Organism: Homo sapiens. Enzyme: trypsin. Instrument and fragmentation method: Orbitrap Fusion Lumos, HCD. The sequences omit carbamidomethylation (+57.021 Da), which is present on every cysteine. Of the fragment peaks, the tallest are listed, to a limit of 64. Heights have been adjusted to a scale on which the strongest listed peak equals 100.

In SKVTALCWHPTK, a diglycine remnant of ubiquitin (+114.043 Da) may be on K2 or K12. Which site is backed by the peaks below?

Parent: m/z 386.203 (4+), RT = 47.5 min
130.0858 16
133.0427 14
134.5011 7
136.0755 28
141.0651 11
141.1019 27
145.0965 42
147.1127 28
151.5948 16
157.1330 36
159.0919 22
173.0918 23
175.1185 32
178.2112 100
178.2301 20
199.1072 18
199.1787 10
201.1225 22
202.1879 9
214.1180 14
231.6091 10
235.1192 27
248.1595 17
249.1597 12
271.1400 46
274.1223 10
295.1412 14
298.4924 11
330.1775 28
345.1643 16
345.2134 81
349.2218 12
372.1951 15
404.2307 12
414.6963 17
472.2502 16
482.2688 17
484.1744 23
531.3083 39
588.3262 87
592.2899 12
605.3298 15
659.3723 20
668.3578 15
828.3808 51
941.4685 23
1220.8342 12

The signal assigned to y_1 at 147.1127, y_3 at 345.2134 and y_6 at 828.3808 is compatible with K2 and not with K12. Site: K2. Peptide: SK(gg)VTALCWHPTK.

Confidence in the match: 99%
Identified fragments:
147.1127: y_1
248.1595: y_2
345.2134: y_3
482.2688: y_4
668.3578: y_5
828.3808: y_6
414.6963: y_6++
941.4685: y_7
330.1775: b_2
130.0858: y_1-NH3
484.1744: CWH internal
133.0427: Imm-C(cam)
159.0919: Imm-W